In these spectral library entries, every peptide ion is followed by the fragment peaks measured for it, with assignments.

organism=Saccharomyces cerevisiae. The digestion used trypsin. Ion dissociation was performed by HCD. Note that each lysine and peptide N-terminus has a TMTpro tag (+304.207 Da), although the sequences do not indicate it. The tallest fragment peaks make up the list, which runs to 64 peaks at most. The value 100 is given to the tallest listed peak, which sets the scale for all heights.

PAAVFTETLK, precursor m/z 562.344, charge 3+
120.081 / 45 (immonium F);
173.092 / 3;
178.394 / 3;
187.144 / 6;
195.076 / 2;
203.103 / 4 (TE-CO internal);
213.087 / 6 (TE-H2O internal);
221.128 / 3 (FT-CO internal);
230.170 / 6;
231.097 / 6 (TE internal);
231.113 / 13 (FT-H2O internal);
233.180 / 3;
249.123 / 5 (FT internal);
305.215 / 8 (whole tag);
314.135 / 9;
322.209 / 7;
323.225 / 3;
330.181 / 5;
360.156 / 3;
388.288 / 4;
395.743 / 2;
420.242 / 3;
437.262 / 7;
446.267 / 4;
450.318 / 3;
451.321 / 90 (y1);
463.284 / 14;
473.305 / 17 (b2);
487.786 / 2;
501.783 / 3;
508.342 / 6;
516.348 / 6 (a3);
519.310 / 5;
534.358 / 7;
543.302 / 4;
544.342 / 87 (b3);
550.389 / 11;
556.827 / 5;
557.328 / 6;
564.405 / 36 (y2);
590.347 / 9;
592.363 / 4;
592.865 / 5;
606.361 / 8;
606.862 / 11 (y8++);
615.416 / 7 (a4);
642.408 / 3;
643.411 / 100 (b4);
661.385 / 3;
662.903 / 4;
663.404 / 6;
665.453 / 28 (y3);
727.424 / 2;
727.925 / 6;
762.484 / 4 (a5);
776.484 / 6 (y4-H2O);
790.479 / 30 (b5);
794.495 / 10 (y4);
873.515 / 8 (b6-H2O);
877.531 / 4 (y5-H2O);
891.526 / 5 (b6);
895.543 / 7 (y5);
1020.568 / 3 (b7);
1103.605 / 6 (b8-H2O)
Reliability: confident, 99%

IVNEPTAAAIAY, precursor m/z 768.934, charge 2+
157.133 / 5;
175.118 / 3;
178.394 / 22;
178.400 / 5;
181.097 / 20;
182.081 / 3 (y1);
185.128 / 5;
199.107 / 5;
244.092 / 3;
252.134 / 10;
253.118 / 5 (y2);
305.214 / 4 (whole tag);
310.140 / 3;
312.166 / 4;
341.181 / 6 (PTAA internal);
372.216 / 3;
380.730 / 17;
390.303 / 3 (a1);
418.298 / 15 (b1);
429.256 / 4;
448.264 / 3;
451.319 / 4;
453.257 / 3;
457.765 / 2;
461.769 / 6;
462.261 / 13;
470.774 / 37;
479.779 / 13;
492.295 / 7;
497.287 / 3;
497.782 / 2;
506.293 / 52;
515.298 / 8;
517.366 / 11 (b2);
550.817 / 5;
555.800 / 3;
631.409 / 19 (b3);
662.865 / 5;
676.362 / 4;
676.863 / 15;
698.382 / 4;
711.314 / 6;
712.381 / 8;
718.324 / 4;
719.829 / 30;
732.456 / 5 (a4);
760.451 / 100 (b4);
866.456 / 4;
934.907 / 4;
940.539 / 8 (b6-H2O);
958.550 / 5 (b6);
1029.587 / 6 (b7);
1057.487 / 4;
1063.988 / 3;
1064.490 / 6;
1066.494 / 5;
1100.624 / 7 (b8);
1171.662 / 12 (b9);
1352.718 / 4;
1376.732 / 3;
1381.743 / 3;
1395.755 / 3;
1416.670 / 14;
1417.672 / 14
Reliability: confident, 99%

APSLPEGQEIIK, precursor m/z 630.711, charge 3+
120.080 / 2;
136.075 / 3;
169.060 / 3;
178.395 / 17;
178.401 / 3;
186.087 / 7 (GQ internal);
199.107 / 8 (PE-CO internal);
227.102 / 23 (PE internal);
230.169 / 6;
233.180 / 3;
240.097 / 3 (QE-H2O internal);
241.081 / 3;
258.108 / 6 (QE internal);
262.118 / 4;
284.123 / 10 (PEG internal);
297.118 / 3 (EGQ-H2O internal);
298.102 / 5;
301.150 / 16;
305.214 / 5 (whole tag);
315.129 / 7 (EGQ internal);
328.208 / 3;
348.256 / 3 (a1);
376.251 / 41 (b1);
385.739 / 3;
388.288 / 3;
391.160 / 4;
394.171 / 2;
412.182 / 23 (PEGQ internal);
418.298 / 3;
450.316 / 3;
451.319 / 75 (y1);
517.366 / 4;
523.214 / 4;
524.198 / 3;
532.341 / 3 (a3);
541.224 / 17 (PEGQE internal);
542.325 / 10 (b3-H2O);
560.336 / 28 (b3);
564.403 / 83 (y2);
589.867 / 3;
598.315 / 3;
607.322 / 7;
609.355 / 3 (y8++);
612.381 / 3;
621.812 / 4;
627.414 / 4;
645.424 / 19 (a4);
654.308 / 2 (PEGQEI internal);
655.409 / 16 (b4-H2O);
672.417 / 2;
673.420 / 100 (b4);
677.487 / 30 (y3);
685.329 / 10;
707.351 / 3;
724.324 / 2;
778.389 / 4;
788.518 / 3 (y4-H2O);
806.530 / 11 (y4);
899.515 / 13 (b6);
956.536 / 5 (b7);
991.607 / 5 (y6);
1084.593 / 2 (b8);
1086.503 / 4;
1213.638 / 5 (b9)
Reliability: confident, 99%

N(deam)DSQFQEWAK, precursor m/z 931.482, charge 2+
118.409 / 5;
122.190 / 6;
140.758 / 6;
142.606 / 6;
160.451 / 6;
178.393 / 100;
178.400 / 56;
178.408 / 7;
180.351 / 6;
184.082 / 8;
202.621 / 7;
230.113 / 16;
230.170 / 8;
258.698 / 9;
261.646 / 8;
274.734 / 7;
305.214 / 12 (whole tag);
356.669 / 8;
420.241 / 22 (b1);
451.320 / 29 (y1);
522.357 / 22 (y2);
661.788 / 8;
697.289 / 8;
708.438 / 12 (y3);
897.427 / 13 (b5);
1025.485 / 12 (b6);
1112.604 / 9 (y6);
1154.524 / 24 (b7);
1442.723 / 21 (y9);
1700.821 / 16;
1705.826 / 19
Reliability: confident, 99%

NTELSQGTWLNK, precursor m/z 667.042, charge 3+
136.076 / 3;
159.092 / 65 (immonium W);
178.392 / 5;
178.398 / 17;
183.113 / 3;
186.087 / 3 (QG internal);
216.098 / 9 (SQ internal);
230.170 / 7;
255.149 / 3;
260.139 / 4 (TW-CO internal);
269.124 / 6;
272.175 / 7;
273.119 / 3 (SQG internal);
288.134 / 5 (TW internal);
305.214 / 11 (whole tag);
316.172 / 9;
325.177 / 5;
327.145 / 5;
339.130 / 3;
381.719 / 7;
388.288 / 12;
416.230 / 7;
419.258 / 8 (b1);
424.743 / 5;
425.235 / 6;
451.320 / 38 (y1);
517.776 / 15;
520.305 / 11 (b2);
548.337 / 10 (y2-NH3);
564.360 / 4;
565.363 / 100 (y2);
576.331 / 4;
621.352 / 6 (a3);
638.337 / 5;
639.325 / 4;
644.863 / 19;
649.348 / 67 (b3);
652.333 / 17;
653.357 / 3;
661.420 / 6 (y3-NH3);
678.447 / 59 (y3);
734.436 / 8 (a4);
744.420 / 3 (b4-H2O);
762.431 / 52 (b4);
782.399 / 6;
821.468 / 3 (a5);
831.452 / 13 (b5-H2O);
849.463 / 31 (b5);
864.525 / 17 (y4);
866.488 / 4;
919.487 / 4;
949.527 / 4 (a6);
959.510 / 8 (b6-H2O);
965.570 / 3 (y5);
977.520 / 17 (b6);
1017.511 / 4 (b7-NH3);
1022.595 / 4 (y6);
1034.542 / 15 (b7);
1091.564 / 6;
1100.549 / 3;
1104.543 / 6;
1107.597 / 6 (a8);
1117.579 / 30 (b8-H2O);
1135.589 / 23 (b8)
Reliability: confident, 99%